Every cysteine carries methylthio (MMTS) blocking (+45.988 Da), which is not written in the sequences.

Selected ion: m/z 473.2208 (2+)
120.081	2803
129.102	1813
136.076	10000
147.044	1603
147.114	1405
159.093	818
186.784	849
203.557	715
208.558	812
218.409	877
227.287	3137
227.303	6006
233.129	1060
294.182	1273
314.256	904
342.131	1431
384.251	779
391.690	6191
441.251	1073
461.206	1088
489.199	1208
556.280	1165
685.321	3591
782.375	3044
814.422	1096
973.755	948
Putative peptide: YPEDFFK
ID confidence: 99%
PTMs: none; Formula: C47H60N8O13; Theoretical neutral mass: 944.4280 Da; Precursor error: -1.0 ppm; Explained intensity: 65%; Backbone bonds with an ion: 6 of 6; Cleavage: one end was not made by the enzyme
Fragment assignments: 147.114 (y1 +K), 294.182 (y2 +F), 441.251 (y3 +F), 556.280 (y4 +D), 685.321 (y5 +E), 782.375 (y6 +P), 391.690 (y6^2+), 129.102 (y1-H2O), 233.129 (a2), 342.131 (internal-PED), 489.199 (internal-PEDF), 120.081 (imm(F)), 136.076 (imm(Y))

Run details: The biological source of the sample is Arabidopsis thaliana. Experimental condition: strain: Col-0; material: seedlings, 7-day-old; extract: streptavidin pull-down of biotinylated proteins, on-bead trypsin digest. Cleaved with trypsin. Fragment spectra were generated by HCD and measured on Orbitrap Exploris 480.